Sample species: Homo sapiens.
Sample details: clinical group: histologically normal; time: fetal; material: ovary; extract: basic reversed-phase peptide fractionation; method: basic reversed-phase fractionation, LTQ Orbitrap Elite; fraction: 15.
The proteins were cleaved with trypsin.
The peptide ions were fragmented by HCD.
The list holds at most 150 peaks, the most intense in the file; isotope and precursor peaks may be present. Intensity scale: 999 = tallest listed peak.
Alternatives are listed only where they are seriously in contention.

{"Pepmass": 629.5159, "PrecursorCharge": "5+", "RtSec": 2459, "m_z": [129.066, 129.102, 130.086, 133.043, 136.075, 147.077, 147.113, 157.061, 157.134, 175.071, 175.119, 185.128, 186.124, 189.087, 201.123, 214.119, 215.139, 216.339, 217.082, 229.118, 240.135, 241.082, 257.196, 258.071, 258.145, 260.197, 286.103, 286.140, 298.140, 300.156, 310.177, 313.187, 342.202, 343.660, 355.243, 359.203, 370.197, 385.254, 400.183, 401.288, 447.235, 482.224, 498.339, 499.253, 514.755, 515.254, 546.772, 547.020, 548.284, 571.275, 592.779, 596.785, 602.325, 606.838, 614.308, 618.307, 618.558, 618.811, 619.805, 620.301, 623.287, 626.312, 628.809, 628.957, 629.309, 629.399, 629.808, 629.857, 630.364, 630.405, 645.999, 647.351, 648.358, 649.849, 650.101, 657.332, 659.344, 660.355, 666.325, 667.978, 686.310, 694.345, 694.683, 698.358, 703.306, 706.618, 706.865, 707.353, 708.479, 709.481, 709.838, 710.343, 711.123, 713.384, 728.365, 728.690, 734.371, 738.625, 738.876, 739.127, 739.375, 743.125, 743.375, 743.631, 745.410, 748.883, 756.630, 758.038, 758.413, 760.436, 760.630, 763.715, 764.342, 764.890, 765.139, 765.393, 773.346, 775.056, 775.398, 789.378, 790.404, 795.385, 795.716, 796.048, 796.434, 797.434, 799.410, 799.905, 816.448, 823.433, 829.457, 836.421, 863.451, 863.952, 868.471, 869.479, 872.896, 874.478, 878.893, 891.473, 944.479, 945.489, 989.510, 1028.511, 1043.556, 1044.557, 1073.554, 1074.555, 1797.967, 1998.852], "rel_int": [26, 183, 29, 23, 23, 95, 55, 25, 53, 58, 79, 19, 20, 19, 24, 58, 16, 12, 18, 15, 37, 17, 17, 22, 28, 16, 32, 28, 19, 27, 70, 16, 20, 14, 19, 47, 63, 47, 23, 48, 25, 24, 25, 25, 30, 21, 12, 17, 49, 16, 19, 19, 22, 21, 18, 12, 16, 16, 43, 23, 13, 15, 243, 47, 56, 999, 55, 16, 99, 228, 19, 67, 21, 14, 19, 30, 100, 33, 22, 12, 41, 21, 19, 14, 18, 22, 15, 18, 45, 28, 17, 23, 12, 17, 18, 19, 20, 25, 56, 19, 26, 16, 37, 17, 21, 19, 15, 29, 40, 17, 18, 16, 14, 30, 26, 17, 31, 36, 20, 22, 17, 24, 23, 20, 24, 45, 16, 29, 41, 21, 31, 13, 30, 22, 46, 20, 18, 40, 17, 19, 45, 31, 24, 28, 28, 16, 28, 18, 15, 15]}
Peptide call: SSEEDKKEEEVKKTLEQHDNIVTHYK [90%]
PTMs: none
Molecular formula: C134H215N37O50
Theoretical neutral mass: 3142.5419 Da
Explained intensity: 19%
Bonds covered: 13 of 25
Peak labels:
| m/z | ion |
|---|---|
| 129.102 | y1-H2O |
| 130.086 | y1-NH3 |
| 136.075 | Imm-Y |
| 147.077 | a2 |
| 147.113 | y1 |
| 157.061 | b2-H2O |
| 175.071 | b2 |
| 286.103 | b3-H2O |
| 310.177 | y2 |
| 447.235 | y3 |
| 548.284 | y4 |
| 618.811 | y10-H2O^2+ |
| 647.351 | y5 |
| 648.358 | y5 M+1 |
| 709.838 | b12^2+ |
| 710.343 | b12^2+ M+1 |
| 748.883 | y12^2+ |
| 760.436 | y6 |
| 790.404 | y13-H2O^2+ |
| 795.385 | b20^3+ |
| 795.716 | b20^3+ M+1 |
| 796.048 | b20^3+ M+2 |
| 799.410 | y13^2+ |
| 799.905 | y13^2+ M+1 |
| 823.433 | y20^3+ |
| 863.451 | y14^2+ |
| 863.952 | y14^2+ M+1 |
| 874.478 | y7 |
| 989.510 | y8 |